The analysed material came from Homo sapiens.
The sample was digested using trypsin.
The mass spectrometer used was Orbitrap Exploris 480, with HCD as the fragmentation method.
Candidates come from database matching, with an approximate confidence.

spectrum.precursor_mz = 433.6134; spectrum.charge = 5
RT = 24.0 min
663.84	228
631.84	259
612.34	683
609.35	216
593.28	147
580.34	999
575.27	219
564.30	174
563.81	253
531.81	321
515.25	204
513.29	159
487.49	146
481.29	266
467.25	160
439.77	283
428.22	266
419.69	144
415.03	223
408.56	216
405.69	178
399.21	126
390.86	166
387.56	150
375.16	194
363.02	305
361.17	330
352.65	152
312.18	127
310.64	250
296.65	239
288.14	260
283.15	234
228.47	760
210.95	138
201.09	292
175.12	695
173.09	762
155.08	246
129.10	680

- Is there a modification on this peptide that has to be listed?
  Yes, record oxidation on M11.

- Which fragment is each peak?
  * 580.34 = y10-CH4SO^2
* 173.09 = a2
* 175.12 = y1
* 612.34 = y10^2
* 531.81 = y9-CH4SO^2
* 201.09 = b2
* 439.77 = y7^2
* 481.29 = y8-CH4SO^2
* 631.84 = y11-CH4SO^2
* 563.81 = y9^2
* 663.84 = y11^2
* 408.56 = y10^3
* 609.35 = y5
* 513.29 = y8^2
* 419.69 = b7^2
* 312.18 = y2
* 399.21 = y3

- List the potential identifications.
  AEEKENHCPTM[+15.9949]LRPLSHR
Estimated probability: 99%

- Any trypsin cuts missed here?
  Cleavage was missed after K4, for a total of 1.

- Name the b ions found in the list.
  b2 and b7.